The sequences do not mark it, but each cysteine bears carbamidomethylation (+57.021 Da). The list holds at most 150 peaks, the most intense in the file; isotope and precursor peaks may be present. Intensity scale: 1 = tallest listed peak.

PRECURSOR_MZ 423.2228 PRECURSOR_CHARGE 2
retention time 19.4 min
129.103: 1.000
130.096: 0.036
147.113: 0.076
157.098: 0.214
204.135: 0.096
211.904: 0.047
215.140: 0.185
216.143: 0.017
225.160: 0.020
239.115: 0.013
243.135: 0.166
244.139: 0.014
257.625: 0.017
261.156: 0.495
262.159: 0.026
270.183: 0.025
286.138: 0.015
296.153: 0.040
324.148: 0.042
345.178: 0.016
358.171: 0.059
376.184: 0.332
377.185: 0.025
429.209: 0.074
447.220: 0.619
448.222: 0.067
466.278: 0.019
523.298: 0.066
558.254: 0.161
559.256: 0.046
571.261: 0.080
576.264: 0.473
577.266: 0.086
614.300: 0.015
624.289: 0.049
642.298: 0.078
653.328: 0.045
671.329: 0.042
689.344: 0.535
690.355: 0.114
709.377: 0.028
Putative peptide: GVLEAN[+0.9840]GGK, firm
Formula: C35H60N10O14
Monoisotopic mass: 844.4290 Da
Precursor error: +2.4 ppm
Explained intensity: 85%
Protein: Small ribosomal subunit protein bS6 (rpsF, Q57ER2)
Protein positions: 28-36
Observed mass: 844.431 Da
Assignments: a2 (129.103); y1 (147.113); b2 (157.098); y2 (204.135); internal-LE-CO (215.140); internal-LE-CO isotope (216.143); internal-LE (243.135); internal-LE isotope (244.139); y3 (261.156); y3 isotope (262.159); b3 (270.183); y7²⁺ (345.178); y4-H2O (358.171); y4 (376.184); y4 isotope (377.185); y5 (447.220); y5 isotope (448.222); y6-H2O (558.254); y6-H2O isotope (559.256); y6 (576.264); y6 isotope (577.266); y7 (689.344)

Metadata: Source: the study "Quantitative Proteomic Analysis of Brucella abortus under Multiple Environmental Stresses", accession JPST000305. Sample organism: Brucella abortus. Peptides were produced with trypsin as the protease. Acquisition instrument: Q Exactive.